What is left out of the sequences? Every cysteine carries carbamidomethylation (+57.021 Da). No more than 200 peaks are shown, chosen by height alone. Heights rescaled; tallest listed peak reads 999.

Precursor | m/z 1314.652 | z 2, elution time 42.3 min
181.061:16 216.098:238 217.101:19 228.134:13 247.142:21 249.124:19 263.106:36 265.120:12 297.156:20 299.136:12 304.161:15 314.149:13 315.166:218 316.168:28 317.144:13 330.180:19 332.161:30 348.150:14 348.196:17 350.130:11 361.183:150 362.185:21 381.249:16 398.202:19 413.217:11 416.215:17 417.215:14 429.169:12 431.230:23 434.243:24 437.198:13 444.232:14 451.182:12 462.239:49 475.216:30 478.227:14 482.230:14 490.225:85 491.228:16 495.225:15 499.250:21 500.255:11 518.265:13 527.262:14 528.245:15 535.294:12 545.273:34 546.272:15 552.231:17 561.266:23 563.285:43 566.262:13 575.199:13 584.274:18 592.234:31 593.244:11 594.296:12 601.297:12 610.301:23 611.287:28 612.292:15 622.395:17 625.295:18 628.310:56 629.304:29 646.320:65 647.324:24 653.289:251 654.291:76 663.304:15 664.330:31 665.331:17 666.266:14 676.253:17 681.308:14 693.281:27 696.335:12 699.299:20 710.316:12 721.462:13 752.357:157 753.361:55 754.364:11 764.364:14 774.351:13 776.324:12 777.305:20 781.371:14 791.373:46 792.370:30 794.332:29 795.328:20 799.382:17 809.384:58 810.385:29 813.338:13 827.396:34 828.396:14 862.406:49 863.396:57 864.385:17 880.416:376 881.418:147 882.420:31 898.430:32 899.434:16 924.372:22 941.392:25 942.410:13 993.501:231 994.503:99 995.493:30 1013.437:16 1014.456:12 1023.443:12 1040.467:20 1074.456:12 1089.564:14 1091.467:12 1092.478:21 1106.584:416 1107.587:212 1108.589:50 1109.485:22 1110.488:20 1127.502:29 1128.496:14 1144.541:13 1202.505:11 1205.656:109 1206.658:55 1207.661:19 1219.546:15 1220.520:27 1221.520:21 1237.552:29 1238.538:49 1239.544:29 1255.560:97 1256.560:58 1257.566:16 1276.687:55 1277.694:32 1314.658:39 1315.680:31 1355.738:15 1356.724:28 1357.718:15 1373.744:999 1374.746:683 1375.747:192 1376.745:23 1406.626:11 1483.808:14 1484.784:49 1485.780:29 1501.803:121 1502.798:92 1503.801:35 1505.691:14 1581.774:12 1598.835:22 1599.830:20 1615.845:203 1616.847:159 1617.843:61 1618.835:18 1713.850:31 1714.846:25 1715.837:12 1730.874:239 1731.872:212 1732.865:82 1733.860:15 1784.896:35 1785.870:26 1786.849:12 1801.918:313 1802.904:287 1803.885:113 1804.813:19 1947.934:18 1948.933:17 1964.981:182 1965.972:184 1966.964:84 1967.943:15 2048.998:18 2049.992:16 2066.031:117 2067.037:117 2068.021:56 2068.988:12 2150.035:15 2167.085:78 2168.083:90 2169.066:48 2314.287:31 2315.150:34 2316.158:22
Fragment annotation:
* 304.161 = y2 +ER
* 361.183 = y3 +G
* 490.225 = y4 +E
* 653.289 = y5 +Y
* 752.357 = y6 +V
* 880.416 = y7 +Q
* 993.501 = y8 +I
* 1106.584 = y9 +L
* 1205.656 = y10 +V
* 1276.687 = y11 +A
* 1373.744 = y12 +P
* 1501.803 = y13 +Q
* 1615.845 = y14 +N
* 1730.874 = y15 +D
* 1801.918 = y16 +A
* 1964.981 = y17 +Y
* 2066.031 = y18 +T
* 2167.085 = y19 +T
* 216.098 = b2 +SQ
* 315.166 = b3 +V
* 462.239 = b4 +F
* 563.285 = b5 +T
* 664.330 = b6 +T
* 827.396 = b7 +Y
* 898.430 = b8 +A
* 1127.502 = b10 +DN
* 1255.560 = b11 +Q
* 862.406 = y7-H2O
* 863.396 = y7-NH3
* 1089.564 = y9-NH3
* 1355.738 = y12-H2O
* 1356.724 = y12-NH3
* 1484.784 = y13-NH3
* 1713.850 = y15-NH3
* 1784.896 = y16-NH3
* 1947.934 = y17-NH3
* 2048.998 = y18-NH3
* 2150.035 = y19-NH3
* 297.156 = b3-H2O
* 545.273 = b5-H2O
* 646.320 = b6-H2O
* 809.384 = b7-H2O
* 1109.485 = b10-H2O
* 1237.552 = b11-H2O
* 1238.538 = b11-NH3
* 1406.626 = b13-NH3
* 1505.691 = b14-NH3
* 434.243 = a4
* 1314.658 = parent²⁺
* 228.134 = internal QV
* 247.142 = internal VF
* 249.124 = internal FT
* 265.120 = internal TY
* 381.249 = internal PAVL
* 451.182 = internal TYAD
* 622.395 = internal PAVLIQ
* 217.101 = b2 M+1
* 316.168 = b3 M+1
* 362.185 = y3 M+1
* 491.228 = y4 M+1
* 546.272 = b5-H2O M+1
* 647.324 = b6-H2O M+1
* 654.291 = y5 M+1
* 665.331 = b6 M+1
* 753.361 = y6 M+1
* 754.364 = y6 M+2
* 810.385 = b7-H2O M+1
* 828.396 = b7 M+1
* 881.418 = y7 M+1
* 882.420 = y7 M+2
* 899.434 = b8 M+1
* 994.503 = y8 M+1
* 1107.587 = y9 M+1
* 1108.589 = y9 M+2
* 1110.488 = b10-H2O M+1
* 1128.496 = b10 M+1
* 1206.658 = y10 M+1
* 1207.661 = y10 M+2
* 1239.544 = b11-NH3 M+1
* 1256.560 = b11 M+1
* 1257.566 = b11 M+2
* 1277.694 = y11 M+1
* 1357.718 = y12-NH3 M+1
* 1374.746 = y12 M+1
* 1375.747 = y12 M+2
* 1376.745 = y12 M+3
* 1485.780 = y13-NH3 M+1
* 1502.798 = y13 M+1
* 1503.801 = y13 M+2
* 1616.847 = y14 M+1
* 1617.843 = y14 M+2
* 1618.835 = y14 M+3
* 1714.846 = y15-NH3 M+1
* 1715.837 = y15-NH3 M+2
* 1731.872 = y15 M+1
* 1732.865 = y15 M+2
* 1733.860 = y15 M+3
* 1948.933 = y17-NH3 M+1
* 1965.972 = y17 M+1
* 1966.964 = y17 M+2
* 2049.992 = y18-NH3 M+1
* 2067.037 = y18 M+1
* 2168.083 = y19 M+1
Match: SQVFTTYADNQPAVLIQVYEGER
Estimated probability: 99%
Mods: none | Formula: C117H178N30O39 | Calculated monoisotopic mass: 2627.2867 Da | Intensity explained: 80% | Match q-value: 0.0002

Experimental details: This one is from Pocillopora acuta. Sample conditions: material: whole larvae (pool of 10); time: stage 4 settler. Proteins were subjected to digestion with trypsin. Which instrument and fragmentation? Q Exactive HF and HCD.